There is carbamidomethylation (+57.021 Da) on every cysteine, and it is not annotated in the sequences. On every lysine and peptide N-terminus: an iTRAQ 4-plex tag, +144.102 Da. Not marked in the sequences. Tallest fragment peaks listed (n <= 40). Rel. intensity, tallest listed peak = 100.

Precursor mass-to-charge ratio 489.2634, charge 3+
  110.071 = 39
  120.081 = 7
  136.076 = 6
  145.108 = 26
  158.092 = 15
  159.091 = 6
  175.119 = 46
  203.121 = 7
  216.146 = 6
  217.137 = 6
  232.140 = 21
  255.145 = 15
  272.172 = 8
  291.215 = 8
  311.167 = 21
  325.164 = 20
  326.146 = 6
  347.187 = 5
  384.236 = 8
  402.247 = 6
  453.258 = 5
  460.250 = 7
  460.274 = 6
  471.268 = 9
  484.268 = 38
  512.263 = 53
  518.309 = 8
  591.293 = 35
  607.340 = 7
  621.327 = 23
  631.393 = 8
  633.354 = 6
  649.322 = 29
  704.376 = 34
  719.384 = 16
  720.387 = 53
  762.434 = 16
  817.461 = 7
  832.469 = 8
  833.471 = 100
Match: FGYHIIMVEGR (99%)
Modified residues: only the fixed ones
Chemical formula: C65[13C]3H104N17[15N]O16S
Theoretical neutral mass: 1464.7669 Da
Explained intensity: 54%
Cleavages seen: 7 of 10
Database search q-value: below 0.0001
Organism: Mus musculus
Matched peaks:
  110.071 = 39 = H immonium
  120.081 = 7 = F immonium
  136.076 = 6 = Y immonium
  145.108 = 26 = intact tag
  158.092 = 15 = y1-NH3
  159.091 = 6 = ?
  175.119 = 46 = y1
  203.121 = 7 = ?
  216.146 = 6 = ?
  217.137 = 6 = ?
  232.140 = 21 = y2
  255.145 = 15 = ?
  272.172 = 8 = ?
  291.215 = 8 = ?
  311.167 = 21 = ?
  325.164 = 20 = b4++
  326.146 = 6 = ?
  347.187 = 5 = ?
  384.236 = 8 = ?
  402.247 = 6 = ?
  453.258 = 5 = ?
  460.250 = 7 = y4
  460.274 = 6 = ?
  471.268 = 9 = ?
  484.268 = 38 = a3
  512.263 = 53 = b3
  518.309 = 8 = ?
  591.293 = 35 = y5
  607.340 = 7 = ?
  621.327 = 23 = a4
  631.393 = 8 = ?
  633.354 = 6 = ?
  649.322 = 29 = b4
  704.376 = 34 = y6
  719.384 = 16 = ?
  720.387 = 53 = ?
  762.434 = 16 = ?
  817.461 = 7 = y7
  832.469 = 8 = ?
  833.471 = 100 = ?

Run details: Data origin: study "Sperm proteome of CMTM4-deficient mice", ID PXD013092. The origin of the sample is Mus musculus. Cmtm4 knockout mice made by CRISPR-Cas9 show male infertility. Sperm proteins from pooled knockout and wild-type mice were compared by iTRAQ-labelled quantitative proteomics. Experimental condition: material: sperm; itraq mix: Cmtm4 knockout and wild type. Digestion of the proteins employed trypsin. Mass spectrometer: Q Exactive.